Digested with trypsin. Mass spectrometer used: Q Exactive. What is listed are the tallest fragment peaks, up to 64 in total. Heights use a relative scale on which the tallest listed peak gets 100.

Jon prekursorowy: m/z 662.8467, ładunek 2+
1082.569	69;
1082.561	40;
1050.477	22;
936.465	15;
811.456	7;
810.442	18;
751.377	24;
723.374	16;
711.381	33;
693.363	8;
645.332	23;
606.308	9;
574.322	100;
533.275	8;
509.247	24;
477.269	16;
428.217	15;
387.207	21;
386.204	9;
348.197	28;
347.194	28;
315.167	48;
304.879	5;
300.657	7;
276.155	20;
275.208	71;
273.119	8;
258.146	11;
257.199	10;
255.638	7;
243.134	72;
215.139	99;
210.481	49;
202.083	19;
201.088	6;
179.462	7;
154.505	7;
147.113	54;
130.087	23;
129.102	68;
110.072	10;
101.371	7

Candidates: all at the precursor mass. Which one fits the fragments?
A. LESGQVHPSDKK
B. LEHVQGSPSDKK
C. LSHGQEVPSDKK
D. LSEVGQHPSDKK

Answer: A
Per candidate, the matched b and y ions number 11 for A, 9 for B, 7 for C and 8 for D.

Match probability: 0.99
Labelled peaks:
m/z 147.113: y1 +K
m/z 275.208: y2 +K
m/z 477.269: y4 +SD
m/z 574.322: y5 +P
m/z 711.381: y6 +H
m/z 810.442: y7 +V
m/z 1082.561: y10 +SGQ
m/z 606.308: y11(2+) +E
m/z 243.134: b2 +LE
m/z 751.377: b7
m/z 1050.477: b10 +PSD
m/z 129.102: y1-H2O
m/z 130.087: y1-NH3
m/z 257.199: y2-H2O
m/z 693.363: y6-H2O
m/z 347.194: y6-H2O(2+)
m/z 533.275: y10-NH3(2+)
m/z 215.139: a2
m/z 273.119: int(SGQ)
m/z 428.217: int(PSDK)
m/z 110.072: imm. H